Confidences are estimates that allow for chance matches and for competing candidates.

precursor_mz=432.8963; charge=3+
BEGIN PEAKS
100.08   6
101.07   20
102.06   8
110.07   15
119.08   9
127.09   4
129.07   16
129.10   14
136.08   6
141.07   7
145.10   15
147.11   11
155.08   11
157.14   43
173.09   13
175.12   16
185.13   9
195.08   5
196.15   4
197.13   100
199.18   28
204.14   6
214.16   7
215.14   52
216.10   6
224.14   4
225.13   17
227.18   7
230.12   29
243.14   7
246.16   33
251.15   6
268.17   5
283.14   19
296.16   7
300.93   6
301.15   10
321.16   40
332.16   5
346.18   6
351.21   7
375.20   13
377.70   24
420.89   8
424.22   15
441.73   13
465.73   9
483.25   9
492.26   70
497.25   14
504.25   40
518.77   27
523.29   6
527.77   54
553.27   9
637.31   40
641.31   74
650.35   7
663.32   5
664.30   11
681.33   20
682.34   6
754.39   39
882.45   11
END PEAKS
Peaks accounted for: y5 641.31; y8^2 492.26; y9^2 527.77; a2 215.14; LA-28 internal 157.14; y5^2 321.16; y4 504.25; y6 754.39; y2 246.16; TQ internal 230.12; y9-18^2 518.77; y6^2 377.70; Imm-Q 101.07; ATQ-18 internal 283.14; b2-18 225.13; y1 175.12; Imm-H 110.07; AT-28 internal 145.10; y7^2 441.73; y3 375.20; AT internal 173.09; AT-18 internal 155.08; y7 882.45; ATQ internal 301.15; y8-18^2 483.25; b10-17^2 553.27; LA internal 185.13; a1 102.06; b2 243.14; b3-18 296.16; IH internal 251.15
Interpretation: ELATQIHEEAR
Posterior probability: 99%
Modified residues: none
Chemical formula: C54H89N17O20
Precursor error: +15.5 ppm
Matched intensity: 65%
Bond coverage: 9 of 10
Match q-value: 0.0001
Protein: DEAD-box ATP-dependent RNA helicase CshB (cshB, A0A1D2K914)
Protein positions: 85-95
Organism: Brochothrix thermosphacta

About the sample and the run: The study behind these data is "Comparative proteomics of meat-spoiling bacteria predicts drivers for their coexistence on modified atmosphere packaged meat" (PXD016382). Digestion was done with trypsin. Recorded with HCD fragmentation (instrument: Q Exactive HF-X).